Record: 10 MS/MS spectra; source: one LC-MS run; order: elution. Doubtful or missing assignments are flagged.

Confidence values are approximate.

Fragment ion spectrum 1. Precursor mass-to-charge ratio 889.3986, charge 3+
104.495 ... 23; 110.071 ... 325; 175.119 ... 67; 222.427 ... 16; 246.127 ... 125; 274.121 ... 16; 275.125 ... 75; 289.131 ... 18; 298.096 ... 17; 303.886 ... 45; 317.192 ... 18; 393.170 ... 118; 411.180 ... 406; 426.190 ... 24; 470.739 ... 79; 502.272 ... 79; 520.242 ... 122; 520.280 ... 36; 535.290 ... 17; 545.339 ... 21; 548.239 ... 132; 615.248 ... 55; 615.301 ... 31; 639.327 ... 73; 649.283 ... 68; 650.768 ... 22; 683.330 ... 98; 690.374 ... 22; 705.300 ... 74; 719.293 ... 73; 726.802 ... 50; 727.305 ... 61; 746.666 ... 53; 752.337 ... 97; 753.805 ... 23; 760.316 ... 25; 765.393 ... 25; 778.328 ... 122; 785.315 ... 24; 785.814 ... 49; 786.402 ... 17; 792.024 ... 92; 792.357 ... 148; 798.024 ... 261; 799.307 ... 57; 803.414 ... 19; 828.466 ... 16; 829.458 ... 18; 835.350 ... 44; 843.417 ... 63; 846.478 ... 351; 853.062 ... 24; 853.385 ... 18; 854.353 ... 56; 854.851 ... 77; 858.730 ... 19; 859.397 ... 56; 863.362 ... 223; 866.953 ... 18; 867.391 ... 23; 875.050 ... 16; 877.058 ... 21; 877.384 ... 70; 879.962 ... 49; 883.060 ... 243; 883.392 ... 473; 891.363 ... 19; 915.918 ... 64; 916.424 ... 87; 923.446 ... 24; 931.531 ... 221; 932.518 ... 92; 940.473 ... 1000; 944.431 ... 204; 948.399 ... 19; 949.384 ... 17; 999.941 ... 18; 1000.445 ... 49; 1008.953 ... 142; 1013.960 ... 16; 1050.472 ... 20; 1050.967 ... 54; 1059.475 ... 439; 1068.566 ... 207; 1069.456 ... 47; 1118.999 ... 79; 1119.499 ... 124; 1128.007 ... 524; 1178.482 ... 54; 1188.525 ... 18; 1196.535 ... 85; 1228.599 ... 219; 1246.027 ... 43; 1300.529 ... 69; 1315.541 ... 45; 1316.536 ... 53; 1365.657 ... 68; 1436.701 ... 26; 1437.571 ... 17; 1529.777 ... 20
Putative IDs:
1. C(cam)LHHTEGPHC(cam)AHC(cam)KPGFHGQAAR at M+1 | confident, 99%
Explained peaks:
110.07 imm H
175.12 y1
246.13 a2
274.12 b2
275.13 HH internal
289.13 C(cam)K internal
298.10 HC(cam) internal
317.19 y3
393.17 b3-18
411.18 b3
426.19 HC(cam)K internal
470.74 y9^2
502.27 y5
520.24 a4
548.24 b4
615.25 b10^2
639.33 y6
649.28 b5
650.77 b11^2
683.33 y12^2
719.29 b12^2
752.34 y20^3
760.32 b6-18
778.33 b6
786.40 y7
798.02 y21^3
799.31 b13^2
835.35 b7
843.42 y8
854.35 b14-18^2
854.85 b14-17^2
863.36 b14^2
867.39 y15^2
883.06 precursor-18^3
883.39 precursor-17^3
915.92 y16^2
916.42 y16^2 iso1
923.45 y9-17
940.47 y9
944.43 y17^2
999.94 y18-18^2
1000.45 y18-17^2
1008.95 y18^2
1050.47 y19-18^2
1050.97 y19-17^2
1059.48 y19^2
1068.57 y10
1069.46 b9
1119.00 y20-18^2
1119.50 y20-17^2
1128.01 y20^2
1196.54 y21^2
1228.60 y11
1246.03 b22^2
1300.53 b11
1365.66 y12
1436.70 y13
1437.57 b12

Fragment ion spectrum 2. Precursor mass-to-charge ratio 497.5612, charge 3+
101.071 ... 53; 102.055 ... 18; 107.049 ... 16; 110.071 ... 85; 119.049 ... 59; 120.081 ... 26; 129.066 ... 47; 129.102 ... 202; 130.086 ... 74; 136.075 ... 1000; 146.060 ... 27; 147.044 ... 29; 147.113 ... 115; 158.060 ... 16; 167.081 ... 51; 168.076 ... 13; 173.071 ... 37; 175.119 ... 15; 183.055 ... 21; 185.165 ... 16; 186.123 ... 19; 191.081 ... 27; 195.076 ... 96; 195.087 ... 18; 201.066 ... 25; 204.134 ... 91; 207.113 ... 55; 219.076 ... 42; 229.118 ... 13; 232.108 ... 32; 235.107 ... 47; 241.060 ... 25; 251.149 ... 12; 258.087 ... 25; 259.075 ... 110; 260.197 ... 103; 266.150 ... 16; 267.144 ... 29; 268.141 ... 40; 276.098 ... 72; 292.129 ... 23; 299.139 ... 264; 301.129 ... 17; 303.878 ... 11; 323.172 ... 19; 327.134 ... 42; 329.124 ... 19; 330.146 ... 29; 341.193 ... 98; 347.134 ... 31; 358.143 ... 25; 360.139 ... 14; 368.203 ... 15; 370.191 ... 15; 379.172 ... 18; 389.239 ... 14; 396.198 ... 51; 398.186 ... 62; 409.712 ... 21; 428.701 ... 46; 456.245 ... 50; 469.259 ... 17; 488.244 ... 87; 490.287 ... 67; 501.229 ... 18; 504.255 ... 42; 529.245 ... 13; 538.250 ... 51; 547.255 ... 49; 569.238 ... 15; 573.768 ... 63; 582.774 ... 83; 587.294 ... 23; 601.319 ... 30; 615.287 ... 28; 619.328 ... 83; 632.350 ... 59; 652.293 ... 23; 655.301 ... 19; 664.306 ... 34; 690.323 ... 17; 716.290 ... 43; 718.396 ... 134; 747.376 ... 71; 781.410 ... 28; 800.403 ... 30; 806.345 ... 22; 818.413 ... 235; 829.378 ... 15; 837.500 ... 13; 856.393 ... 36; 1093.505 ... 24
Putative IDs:
1. YYAGW(diox)ADKYHGK | probable, 90%
Explained peaks:
101.07 AG-28 internal
110.07 imm H
129.07 AG internal
129.10 y1-18
130.09 y1-17
136.08 imm Y
147.11 y1
186.12 y2-18
195.09 HG internal
204.13 y2
207.11 YA-28 internal
235.11 YA internal
276.10 GW(diox) internal
292.13 YAG internal
299.14 a2
301.13 YH internal
327.13 b2
341.19 y3
347.13 AGW(diox) internal
409.71 y7^2
504.26 y4
538.25 y9-18^2
547.26 y9^2
573.77 y10-18^2
582.77 y10^2
632.35 y5
655.30 y11-18^2
664.31 y11^2
747.38 y6
800.40 y7-18
818.41 y7
1093.51 y9

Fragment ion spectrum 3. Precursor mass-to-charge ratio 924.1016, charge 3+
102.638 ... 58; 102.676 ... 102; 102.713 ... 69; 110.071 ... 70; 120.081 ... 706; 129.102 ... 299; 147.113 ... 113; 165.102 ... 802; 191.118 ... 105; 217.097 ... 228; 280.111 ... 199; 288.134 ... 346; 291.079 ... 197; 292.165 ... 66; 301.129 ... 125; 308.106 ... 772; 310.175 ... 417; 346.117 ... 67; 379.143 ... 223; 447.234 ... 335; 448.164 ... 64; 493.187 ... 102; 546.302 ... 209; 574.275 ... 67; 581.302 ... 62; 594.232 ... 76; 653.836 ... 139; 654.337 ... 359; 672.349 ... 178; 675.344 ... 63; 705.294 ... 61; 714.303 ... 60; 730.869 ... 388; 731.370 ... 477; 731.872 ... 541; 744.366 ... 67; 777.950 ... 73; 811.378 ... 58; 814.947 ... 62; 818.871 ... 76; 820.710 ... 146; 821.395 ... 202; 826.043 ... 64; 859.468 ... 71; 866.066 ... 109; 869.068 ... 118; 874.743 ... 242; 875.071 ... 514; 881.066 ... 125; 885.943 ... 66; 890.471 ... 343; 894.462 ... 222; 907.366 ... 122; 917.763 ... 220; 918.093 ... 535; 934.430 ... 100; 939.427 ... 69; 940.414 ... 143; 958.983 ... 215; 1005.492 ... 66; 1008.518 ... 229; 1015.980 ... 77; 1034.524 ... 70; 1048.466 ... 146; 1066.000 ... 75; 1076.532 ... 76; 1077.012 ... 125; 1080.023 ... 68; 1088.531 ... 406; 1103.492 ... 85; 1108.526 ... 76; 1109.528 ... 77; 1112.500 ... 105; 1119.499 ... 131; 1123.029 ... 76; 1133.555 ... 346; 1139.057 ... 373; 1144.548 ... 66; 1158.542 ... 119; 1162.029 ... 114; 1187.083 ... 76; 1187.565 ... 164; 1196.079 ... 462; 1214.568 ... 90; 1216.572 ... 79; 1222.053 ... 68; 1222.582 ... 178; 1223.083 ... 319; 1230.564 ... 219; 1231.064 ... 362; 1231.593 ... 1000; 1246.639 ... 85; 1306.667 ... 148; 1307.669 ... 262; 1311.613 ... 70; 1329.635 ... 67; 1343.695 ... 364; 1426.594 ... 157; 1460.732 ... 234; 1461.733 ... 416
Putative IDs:
1. FC(cam)ANTC(cam)VEC(cam)RKPIGADSKEVHYK at M+1 | confident, 99%
Explained peaks:
110.07 imm H
120.08 imm F
129.10 y1-18
147.11 y1
280.11 a2
292.17 y2-18
301.13 HY internal
308.11 b2
310.18 y2
346.12 C(cam)AN internal
379.14 b3
447.23 y3
493.19 b4
546.30 y4
574.28 EC(cam)RK internal
594.23 b5
672.35 y12^2
675.34 y5
705.29 b11-17^2
818.87 b13^2
821.40 y21^3
874.74 y22^3
875.07 y22^3 iso1
885.94 y15-17^2
890.47 y7
894.46 y15^2
917.76 precursor-18^3
918.09 precursor-17^3
940.41 b16^2
958.98 y16^2
1005.49 y8
1008.52 y17^2
1076.53 y9
1080.02 y18-17^2
1088.53 y18^2
1103.49 b19-18^2
1112.50 b19^2
1133.56 y10
1139.06 y19^2
1162.03 b20^2
1187.08 y20-18^2
1187.57 y20-17^2
1196.08 y20^2
1222.05 b21-17^2
1222.58 y21-18^2
1223.08 y21-17^2
1230.56 b21^2
1231.06 b21^2 iso1
1231.59 y21^2
1246.64 y11
1311.61 y22^2
1343.70 y12
1426.59 b11

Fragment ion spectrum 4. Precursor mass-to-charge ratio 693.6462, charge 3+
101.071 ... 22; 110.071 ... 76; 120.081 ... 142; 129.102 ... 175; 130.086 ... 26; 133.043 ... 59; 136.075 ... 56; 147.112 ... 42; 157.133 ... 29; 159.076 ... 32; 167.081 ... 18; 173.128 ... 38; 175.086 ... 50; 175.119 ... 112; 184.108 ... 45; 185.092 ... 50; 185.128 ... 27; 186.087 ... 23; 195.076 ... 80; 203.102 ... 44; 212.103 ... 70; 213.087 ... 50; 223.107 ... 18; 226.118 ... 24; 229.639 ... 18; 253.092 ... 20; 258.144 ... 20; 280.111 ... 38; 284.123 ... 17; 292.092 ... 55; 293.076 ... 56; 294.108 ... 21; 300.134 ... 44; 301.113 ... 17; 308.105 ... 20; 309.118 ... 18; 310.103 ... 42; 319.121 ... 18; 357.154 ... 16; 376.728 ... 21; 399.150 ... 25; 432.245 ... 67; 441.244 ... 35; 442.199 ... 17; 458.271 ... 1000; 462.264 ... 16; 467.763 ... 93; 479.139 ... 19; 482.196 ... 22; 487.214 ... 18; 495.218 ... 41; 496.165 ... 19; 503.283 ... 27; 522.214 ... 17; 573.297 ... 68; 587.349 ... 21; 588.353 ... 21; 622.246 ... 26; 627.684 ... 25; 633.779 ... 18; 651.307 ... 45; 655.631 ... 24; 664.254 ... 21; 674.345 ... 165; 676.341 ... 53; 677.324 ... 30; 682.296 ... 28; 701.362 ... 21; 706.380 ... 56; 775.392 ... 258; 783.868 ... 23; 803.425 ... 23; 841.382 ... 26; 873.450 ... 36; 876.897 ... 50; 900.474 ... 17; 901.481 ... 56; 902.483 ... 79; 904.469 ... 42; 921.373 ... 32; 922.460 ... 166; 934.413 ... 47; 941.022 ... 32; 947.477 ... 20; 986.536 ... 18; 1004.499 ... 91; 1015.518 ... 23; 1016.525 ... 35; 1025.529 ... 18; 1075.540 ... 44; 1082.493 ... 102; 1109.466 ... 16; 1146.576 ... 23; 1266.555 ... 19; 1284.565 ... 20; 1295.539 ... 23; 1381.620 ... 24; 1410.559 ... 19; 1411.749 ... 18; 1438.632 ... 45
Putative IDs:
1. NPDADKGPW(ox)C(cam)FTTDPSVR | probable, 90%
Explained peaks:
120.08 imm F
133.04 imm C(cam)
167.08 PS-18 internal
175.12 y1
184.11 a2
185.09 PS internal
195.08 b2-17
203.10 TT internal
212.10 b2
213.09 PD internal
229.64 y4^2
280.11 C(cam)F-28 internal
284.12 PDA internal
300.13 PW(ox) internal
308.11 C(cam)F internal
309.12 b3-18
310.10 b3-17
357.15 GPW(ox) internal
399.15 PDAD internal
441.24 y4-17
458.27 y4
496.17 b5-17
573.30 y5
633.78 y10-18^2
655.63 y17^3
674.35 y6
775.39 y7
783.87 y13^2
841.38 y14^2
876.90 y15^2
922.46 y8
934.41 y16^2
1082.49 y9
1266.56 y10-18
1284.57 y10
1381.62 y11
1438.63 y12

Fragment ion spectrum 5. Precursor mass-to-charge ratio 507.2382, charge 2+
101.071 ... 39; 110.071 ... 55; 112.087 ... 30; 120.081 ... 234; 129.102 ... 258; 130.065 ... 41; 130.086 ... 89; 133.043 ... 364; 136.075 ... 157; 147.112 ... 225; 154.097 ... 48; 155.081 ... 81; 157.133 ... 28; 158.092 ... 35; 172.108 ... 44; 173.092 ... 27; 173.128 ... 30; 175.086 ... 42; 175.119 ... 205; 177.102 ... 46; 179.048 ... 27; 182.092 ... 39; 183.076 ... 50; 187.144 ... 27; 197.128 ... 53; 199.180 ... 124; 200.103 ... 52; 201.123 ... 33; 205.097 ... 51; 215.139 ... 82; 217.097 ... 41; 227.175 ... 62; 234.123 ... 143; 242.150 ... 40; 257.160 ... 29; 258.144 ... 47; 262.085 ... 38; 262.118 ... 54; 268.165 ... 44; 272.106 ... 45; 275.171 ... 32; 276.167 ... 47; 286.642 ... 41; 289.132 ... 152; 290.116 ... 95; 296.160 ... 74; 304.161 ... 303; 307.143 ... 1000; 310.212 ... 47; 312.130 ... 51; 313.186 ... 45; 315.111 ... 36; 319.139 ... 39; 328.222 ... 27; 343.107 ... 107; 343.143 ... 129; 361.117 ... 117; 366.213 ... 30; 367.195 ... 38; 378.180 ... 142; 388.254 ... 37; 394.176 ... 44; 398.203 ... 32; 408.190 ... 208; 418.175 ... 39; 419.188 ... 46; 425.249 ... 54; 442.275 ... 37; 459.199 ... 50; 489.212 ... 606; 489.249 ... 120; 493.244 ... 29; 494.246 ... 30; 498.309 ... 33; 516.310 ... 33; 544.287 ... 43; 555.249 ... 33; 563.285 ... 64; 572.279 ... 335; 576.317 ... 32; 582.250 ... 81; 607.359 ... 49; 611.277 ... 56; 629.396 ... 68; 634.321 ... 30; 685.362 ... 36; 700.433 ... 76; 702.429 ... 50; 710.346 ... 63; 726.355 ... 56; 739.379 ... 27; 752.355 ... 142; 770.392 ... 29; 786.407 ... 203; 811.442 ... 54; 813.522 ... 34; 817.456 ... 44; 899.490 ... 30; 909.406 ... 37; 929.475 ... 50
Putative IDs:
1. NFGLYN(deam)ER | probable, 85%
Explained peaks:
112.09 imm R-17
120.08 imm F
136.08 imm Y
158.09 y1-17
175.12 y1
234.12 a2
262.12 b2
304.16 y2
319.14 b3
419.19 y3
582.25 y4
752.36 y6

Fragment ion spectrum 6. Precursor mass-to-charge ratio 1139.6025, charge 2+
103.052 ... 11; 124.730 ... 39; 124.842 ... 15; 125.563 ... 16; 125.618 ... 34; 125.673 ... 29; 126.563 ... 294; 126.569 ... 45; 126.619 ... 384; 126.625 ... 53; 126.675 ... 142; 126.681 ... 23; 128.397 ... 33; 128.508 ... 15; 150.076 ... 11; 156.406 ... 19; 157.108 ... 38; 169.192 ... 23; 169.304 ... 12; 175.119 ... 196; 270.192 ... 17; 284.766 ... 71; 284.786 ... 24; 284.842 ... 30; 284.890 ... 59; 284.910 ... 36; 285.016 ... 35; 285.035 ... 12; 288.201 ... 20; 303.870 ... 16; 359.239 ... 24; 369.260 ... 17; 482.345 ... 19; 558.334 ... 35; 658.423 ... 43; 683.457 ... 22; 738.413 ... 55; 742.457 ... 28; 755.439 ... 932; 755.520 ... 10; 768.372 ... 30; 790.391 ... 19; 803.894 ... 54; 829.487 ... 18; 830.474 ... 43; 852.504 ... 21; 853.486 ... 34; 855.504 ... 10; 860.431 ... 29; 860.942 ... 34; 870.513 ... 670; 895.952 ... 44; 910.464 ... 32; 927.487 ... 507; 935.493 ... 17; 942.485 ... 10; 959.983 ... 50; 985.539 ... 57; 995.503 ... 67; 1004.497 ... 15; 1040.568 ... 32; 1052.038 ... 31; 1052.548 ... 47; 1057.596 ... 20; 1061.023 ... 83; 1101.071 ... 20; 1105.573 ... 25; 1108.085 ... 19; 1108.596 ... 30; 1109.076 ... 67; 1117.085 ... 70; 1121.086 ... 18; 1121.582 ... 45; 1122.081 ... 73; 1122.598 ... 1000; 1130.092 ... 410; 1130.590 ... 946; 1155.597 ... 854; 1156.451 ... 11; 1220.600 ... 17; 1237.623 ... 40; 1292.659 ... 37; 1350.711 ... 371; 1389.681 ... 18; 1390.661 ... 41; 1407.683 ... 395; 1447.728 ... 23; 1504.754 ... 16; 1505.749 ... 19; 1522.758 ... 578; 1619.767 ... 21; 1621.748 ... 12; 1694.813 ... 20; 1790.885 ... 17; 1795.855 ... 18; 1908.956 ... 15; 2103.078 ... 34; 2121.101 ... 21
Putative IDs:
1. RIVITGDGDIDHDQALAQAIR at M+1 | confident, 99%
Explained peaks:
157.11 y1-18
175.12 y1
270.19 b2
288.20 y2
359.24 y3
369.26 b3
482.35 b4
558.33 y5
738.41 b7-17
742.46 y7
755.44 b7
768.37 b14^2
803.89 b15^2
853.49 y8-17
860.43 b16^2
870.51 y8
895.95 b17^2
910.46 b9-17
927.49 b9
959.98 b18^2
985.54 y9
995.50 b19^2
1004.50 y19^2
1040.57 b10
1052.04 b20^2
1052.55 b20^2 iso1
1105.57 y10-17
1122.60 y10
1130.09 precursor-18^2
1130.59 precursor-17^2
1155.60 b11
1220.60 y11-17
1237.62 y11
1292.66 b12
1350.71 y12
1389.68 b13-18
1390.66 b13-17
1407.68 b13
1447.73 y13-18
1504.75 y14-18
1505.75 y14-18 iso1
1522.76 y14
1619.77 y15-18
1694.81 y16
1790.89 b17
1795.86 y17
2103.08 b20
2121.10 y20

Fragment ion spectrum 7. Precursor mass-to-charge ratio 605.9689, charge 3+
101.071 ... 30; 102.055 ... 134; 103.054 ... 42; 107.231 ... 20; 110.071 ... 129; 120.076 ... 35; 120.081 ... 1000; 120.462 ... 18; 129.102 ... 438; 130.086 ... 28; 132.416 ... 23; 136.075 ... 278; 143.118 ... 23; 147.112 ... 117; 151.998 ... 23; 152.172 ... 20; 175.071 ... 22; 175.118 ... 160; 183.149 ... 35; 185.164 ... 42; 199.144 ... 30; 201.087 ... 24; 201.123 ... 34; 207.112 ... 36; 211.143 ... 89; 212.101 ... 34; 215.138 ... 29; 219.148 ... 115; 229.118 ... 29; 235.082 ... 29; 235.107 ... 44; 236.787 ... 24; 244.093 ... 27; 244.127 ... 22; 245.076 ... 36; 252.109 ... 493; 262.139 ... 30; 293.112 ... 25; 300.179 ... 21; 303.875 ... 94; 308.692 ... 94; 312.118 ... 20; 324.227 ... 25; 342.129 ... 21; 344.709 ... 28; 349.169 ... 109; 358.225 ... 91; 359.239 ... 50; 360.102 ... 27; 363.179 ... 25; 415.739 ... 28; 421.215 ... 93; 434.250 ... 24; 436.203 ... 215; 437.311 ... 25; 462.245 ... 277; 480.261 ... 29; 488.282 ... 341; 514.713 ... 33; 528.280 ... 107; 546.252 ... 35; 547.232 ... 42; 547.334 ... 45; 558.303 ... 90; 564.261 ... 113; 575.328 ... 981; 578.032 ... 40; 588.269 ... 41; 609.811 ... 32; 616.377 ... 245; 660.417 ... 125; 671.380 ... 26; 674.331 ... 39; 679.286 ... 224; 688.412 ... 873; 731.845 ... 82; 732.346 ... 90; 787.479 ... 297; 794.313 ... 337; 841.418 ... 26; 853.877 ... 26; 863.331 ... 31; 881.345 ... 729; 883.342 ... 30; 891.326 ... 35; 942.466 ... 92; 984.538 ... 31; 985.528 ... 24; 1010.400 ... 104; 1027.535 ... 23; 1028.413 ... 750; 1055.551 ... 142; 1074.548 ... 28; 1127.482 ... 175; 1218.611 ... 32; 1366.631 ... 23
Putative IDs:
1. HNPLLIVFSDDQSSDK at M+1 | confident, 99%
Explained peaks:
101.07 imm Q
110.07 imm H
120.08 imm F
129.10 y1-18
130.09 y1-17
147.11 y1
175.07 SS internal
183.15 PL-28 internal
207.11 FS-28 internal
211.14 PL internal
212.10 NP internal
235.08 b2-17
235.11 FS internal
244.09 DQ internal
244.13 y2-18
252.11 b2
262.14 y2
324.23 PLL internal
344.71 b6^2
434.25 a4
436.20 y4
437.31 PLLI internal
462.25 b4
514.71 y9^2
546.25 y5-18
547.23 y5-17
547.33 a5
558.30 b5-17
564.26 y5
575.33 b5
660.42 a6
671.38 b6-17
679.29 y6
688.41 b6
787.48 b7
794.31 y7
863.33 y8-18
881.35 y8
1010.40 y9-18
1028.41 y9
1127.48 y10

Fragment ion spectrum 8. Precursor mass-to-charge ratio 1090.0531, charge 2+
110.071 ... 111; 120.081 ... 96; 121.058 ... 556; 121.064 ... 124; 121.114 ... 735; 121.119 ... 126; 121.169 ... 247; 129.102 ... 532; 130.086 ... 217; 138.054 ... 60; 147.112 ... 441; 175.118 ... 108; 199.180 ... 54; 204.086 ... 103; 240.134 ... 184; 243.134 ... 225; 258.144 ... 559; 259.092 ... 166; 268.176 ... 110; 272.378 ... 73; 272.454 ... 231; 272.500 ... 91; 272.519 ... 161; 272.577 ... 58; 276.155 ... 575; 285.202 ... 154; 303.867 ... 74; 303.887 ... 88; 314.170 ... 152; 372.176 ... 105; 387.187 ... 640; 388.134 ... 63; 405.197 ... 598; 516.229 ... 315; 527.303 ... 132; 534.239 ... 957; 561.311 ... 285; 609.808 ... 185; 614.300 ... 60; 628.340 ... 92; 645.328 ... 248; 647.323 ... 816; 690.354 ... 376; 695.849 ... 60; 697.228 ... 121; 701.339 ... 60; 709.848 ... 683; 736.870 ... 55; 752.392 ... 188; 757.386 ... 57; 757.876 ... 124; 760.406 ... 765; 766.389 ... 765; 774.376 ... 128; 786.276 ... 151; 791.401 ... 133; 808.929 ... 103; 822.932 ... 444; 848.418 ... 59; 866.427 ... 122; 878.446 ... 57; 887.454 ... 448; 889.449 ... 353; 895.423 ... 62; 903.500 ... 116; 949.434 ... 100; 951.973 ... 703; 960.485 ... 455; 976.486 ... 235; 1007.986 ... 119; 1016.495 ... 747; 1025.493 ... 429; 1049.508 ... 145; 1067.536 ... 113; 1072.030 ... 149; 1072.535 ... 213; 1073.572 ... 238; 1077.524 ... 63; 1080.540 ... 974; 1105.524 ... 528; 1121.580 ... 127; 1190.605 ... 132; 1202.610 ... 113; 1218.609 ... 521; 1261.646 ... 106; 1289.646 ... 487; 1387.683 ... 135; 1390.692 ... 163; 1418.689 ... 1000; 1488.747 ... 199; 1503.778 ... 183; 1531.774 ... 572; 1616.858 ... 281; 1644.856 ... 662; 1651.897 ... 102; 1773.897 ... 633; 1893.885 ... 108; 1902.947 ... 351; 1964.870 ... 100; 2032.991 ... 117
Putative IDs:
1. KRFEETGQELAELLEEEK at M+1 | confident, 99%
Explained peaks:
120.08 imm F
129.10 y1-18
130.09 y1-17
147.11 y1
243.13 EL internal
258.14 y2-18
259.09 EE internal
268.18 b2-17
276.16 y2
285.20 b2
314.17 ELA internal
372.18 LEE internal
387.19 y3-18
388.13 EEE internal
405.20 y3
516.23 y4-18
534.24 y4
561.31 b4
609.81 b10^2
645.33 b11^2
647.32 y5
690.35 b5
701.34 b12-17^2
709.85 b12^2
757.39 b13-18^2
757.88 b13-17^2
760.41 y6
766.39 b13^2
774.38 b6-17
791.40 b6
822.93 b14^2
848.42 b7
878.45 b15-18^2
887.45 b15^2
889.45 y7
951.97 b16^2
960.49 y8
976.49 b8
1007.99 b17-17^2
1016.50 b17^2
1025.49 y17^2
1073.57 y9
1077.52 a9
1080.54 precursor-18^2
1105.52 b9
1202.61 y10
1218.61 b10
1261.65 a11
1289.65 b11
1387.68 y12
1390.69 a12
1418.69 b12
1488.75 y13
1503.78 a13
1531.77 b13
1616.86 a14
1644.86 b14
1773.90 b15
1893.89 y16
1902.95 b16

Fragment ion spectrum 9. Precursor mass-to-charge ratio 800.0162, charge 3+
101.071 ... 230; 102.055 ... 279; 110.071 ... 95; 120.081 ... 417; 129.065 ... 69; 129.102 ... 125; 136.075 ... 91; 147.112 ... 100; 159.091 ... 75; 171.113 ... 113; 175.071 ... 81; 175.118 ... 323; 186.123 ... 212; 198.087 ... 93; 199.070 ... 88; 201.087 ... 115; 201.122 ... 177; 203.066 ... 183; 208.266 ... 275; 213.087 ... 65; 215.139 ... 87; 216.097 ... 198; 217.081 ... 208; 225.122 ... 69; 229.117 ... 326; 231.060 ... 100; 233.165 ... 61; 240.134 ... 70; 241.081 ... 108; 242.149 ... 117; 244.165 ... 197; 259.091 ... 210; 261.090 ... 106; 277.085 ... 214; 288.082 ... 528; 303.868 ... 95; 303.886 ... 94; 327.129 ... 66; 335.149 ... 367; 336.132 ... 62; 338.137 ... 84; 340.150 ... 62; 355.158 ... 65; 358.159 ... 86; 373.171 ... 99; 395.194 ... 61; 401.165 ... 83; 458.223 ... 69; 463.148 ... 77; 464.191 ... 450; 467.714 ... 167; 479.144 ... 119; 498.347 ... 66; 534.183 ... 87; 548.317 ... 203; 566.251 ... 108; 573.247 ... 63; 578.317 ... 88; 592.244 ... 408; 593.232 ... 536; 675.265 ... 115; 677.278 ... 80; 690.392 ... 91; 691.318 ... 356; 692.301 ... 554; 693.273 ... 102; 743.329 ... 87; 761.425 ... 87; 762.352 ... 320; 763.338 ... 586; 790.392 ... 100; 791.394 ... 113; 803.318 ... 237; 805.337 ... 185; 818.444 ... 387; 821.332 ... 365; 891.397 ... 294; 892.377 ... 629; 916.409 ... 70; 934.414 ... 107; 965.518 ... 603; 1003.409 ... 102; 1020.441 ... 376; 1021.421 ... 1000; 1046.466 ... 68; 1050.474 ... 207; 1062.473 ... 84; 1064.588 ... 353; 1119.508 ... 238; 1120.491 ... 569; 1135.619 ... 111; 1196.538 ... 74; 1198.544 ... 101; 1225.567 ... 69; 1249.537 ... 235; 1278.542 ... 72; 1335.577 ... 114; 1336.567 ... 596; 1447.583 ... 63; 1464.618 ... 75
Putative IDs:
1. M(ox)ESDLTQLQSEVEEAVQ(deam)EC(cam)R | probable, 95%
Explained peaks:
101.07 imm Q
102.06 imm E
175.12 y1
213.09 b2-64
277.09 b2
335.15 y2
338.14 y5-17^2
340.15 EVE-18 internal
358.16 EVE internal
373.17 y6-18^2
458.22 DLTQ internal
464.19 y3
479.14 b4
593.23 y4
675.27 b6-18
692.30 y5
693.27 b6
763.34 y6
803.32 b7-18
821.33 b7
892.38 y7
916.41 b8-18
934.41 b8
1003.41 y8-18
1021.42 y8
1062.47 b9
1120.49 y9
1249.54 y10
1278.54 b11
1336.57 y11
1447.58 y12-17
1464.62 y12

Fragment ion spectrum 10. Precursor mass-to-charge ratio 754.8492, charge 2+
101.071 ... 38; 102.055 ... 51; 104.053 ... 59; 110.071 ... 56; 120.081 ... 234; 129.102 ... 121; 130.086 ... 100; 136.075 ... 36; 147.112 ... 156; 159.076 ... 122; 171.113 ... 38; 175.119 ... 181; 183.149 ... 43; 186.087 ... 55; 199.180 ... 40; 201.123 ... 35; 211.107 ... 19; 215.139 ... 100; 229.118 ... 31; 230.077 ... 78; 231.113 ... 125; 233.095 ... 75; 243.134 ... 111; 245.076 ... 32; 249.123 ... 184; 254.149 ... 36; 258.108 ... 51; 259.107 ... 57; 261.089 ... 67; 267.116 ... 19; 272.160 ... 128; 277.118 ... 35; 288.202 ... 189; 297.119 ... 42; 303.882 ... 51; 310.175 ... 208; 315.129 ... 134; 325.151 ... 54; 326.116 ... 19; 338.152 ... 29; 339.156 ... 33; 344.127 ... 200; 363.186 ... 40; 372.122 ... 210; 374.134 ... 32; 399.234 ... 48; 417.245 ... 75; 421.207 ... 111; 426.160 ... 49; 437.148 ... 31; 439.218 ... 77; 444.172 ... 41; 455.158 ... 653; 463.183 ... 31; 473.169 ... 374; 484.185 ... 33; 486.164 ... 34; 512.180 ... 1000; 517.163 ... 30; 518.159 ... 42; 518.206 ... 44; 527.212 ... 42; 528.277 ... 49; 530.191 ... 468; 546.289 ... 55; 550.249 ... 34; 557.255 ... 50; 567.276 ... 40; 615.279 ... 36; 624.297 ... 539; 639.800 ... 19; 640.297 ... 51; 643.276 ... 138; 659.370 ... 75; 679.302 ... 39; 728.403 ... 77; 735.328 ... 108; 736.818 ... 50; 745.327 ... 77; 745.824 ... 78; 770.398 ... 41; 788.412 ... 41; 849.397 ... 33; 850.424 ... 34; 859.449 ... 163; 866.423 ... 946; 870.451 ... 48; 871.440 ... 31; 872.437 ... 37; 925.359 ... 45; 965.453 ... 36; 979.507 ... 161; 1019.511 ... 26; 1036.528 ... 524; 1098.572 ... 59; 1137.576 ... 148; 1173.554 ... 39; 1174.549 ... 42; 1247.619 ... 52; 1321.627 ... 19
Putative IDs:
1. C(pyrocam)DITGLLEGQEYK | likely, 70%
Explained peaks:
101.07 imm Q
102.06 imm E
129.10 y1-18
130.09 y1-17
136.08 imm Y
147.11 y1
159.08 TG internal
171.11 GL internal
186.09 GQ internal
201.12 DI-28 internal
215.14 IT internal
229.12 DI internal
243.13 LE internal
254.15 ITG-18 internal
258.11 QE internal
272.16 ITG internal
297.12 EGQ-18 internal
310.18 y2
315.13 EGQ internal
344.13 a3
372.12 b3
421.21 y3-18
439.22 y3
444.17 EGQE internal
455.16 b4-18
473.17 b4
512.18 b5-18
530.19 b5
550.25 y4-17
567.28 y4
615.28 a6
624.30 y5
643.28 b6
735.33 y6-18
849.40 y7-17
866.42 y7
979.51 y8
1019.51 y9-17
1036.53 y9
1137.58 y10

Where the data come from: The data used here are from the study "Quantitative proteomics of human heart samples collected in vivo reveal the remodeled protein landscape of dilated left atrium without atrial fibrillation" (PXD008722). Species sampled: Homo sapiens. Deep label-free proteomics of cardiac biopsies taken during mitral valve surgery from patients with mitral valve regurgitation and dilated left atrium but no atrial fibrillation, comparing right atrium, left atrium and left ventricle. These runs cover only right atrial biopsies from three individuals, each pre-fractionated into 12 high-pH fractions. The sample: material: right atrium biopsy; clinical group: mitral valve regurgitation; fraction: 11. Protein digestion was performed with trypsin. Fragmentation was carried out by HCD, with Q Exactive as the instrument.